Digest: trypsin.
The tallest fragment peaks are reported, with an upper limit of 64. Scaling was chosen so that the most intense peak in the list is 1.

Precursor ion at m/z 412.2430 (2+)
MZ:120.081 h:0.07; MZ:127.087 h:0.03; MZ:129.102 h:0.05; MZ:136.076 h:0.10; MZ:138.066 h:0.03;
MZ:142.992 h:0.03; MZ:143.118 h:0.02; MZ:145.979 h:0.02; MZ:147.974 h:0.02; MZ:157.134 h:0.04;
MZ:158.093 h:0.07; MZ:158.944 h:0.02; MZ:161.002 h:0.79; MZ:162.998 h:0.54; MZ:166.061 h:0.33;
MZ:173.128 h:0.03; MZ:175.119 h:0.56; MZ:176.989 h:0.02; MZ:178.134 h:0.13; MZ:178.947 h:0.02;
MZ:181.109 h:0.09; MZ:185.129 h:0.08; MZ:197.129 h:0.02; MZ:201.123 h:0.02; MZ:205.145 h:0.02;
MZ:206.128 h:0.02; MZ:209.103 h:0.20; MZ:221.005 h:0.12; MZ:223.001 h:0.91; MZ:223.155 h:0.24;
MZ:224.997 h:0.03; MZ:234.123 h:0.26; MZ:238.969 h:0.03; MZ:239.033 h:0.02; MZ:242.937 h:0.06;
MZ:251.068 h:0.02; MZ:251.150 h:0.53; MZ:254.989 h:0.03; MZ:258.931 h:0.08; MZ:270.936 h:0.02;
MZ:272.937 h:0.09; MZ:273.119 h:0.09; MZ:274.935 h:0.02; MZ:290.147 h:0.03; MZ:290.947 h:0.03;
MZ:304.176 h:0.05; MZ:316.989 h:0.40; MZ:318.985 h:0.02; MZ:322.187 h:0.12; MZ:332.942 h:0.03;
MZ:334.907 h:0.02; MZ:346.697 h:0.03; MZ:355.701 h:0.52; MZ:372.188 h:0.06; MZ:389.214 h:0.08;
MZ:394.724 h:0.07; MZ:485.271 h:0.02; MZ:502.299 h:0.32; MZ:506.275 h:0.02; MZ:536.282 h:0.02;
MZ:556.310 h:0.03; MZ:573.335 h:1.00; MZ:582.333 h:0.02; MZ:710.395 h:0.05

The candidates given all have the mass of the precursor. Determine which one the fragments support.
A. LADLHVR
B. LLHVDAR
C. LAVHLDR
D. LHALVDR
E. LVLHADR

The answer is D, LHALVDR. Matched b and y ion counts: 4 for A, 3 for B, 5 for C, 9 for D and 4 for E.

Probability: 99%
Peak assignments:
175.119 → y1 +R
290.147 → y2 +D
389.214 → y3 +V
502.299 → y4 +L
573.335 → y5 +A
710.395 → y6 +H
355.701 → y6++
251.150 → b2 +LH
322.187 → b3 +A
158.093 → y1-NH3
273.119 → y2-NH3
372.188 → y3-NH3
485.271 → y4-NH3
556.310 → y5-NH3
346.697 → y6-H2O++
304.176 → b3-H2O
223.155 → a2
157.134 → int. AL-CO
181.109 → int. HA-CO
185.129 → int. AL
209.103 → int. HA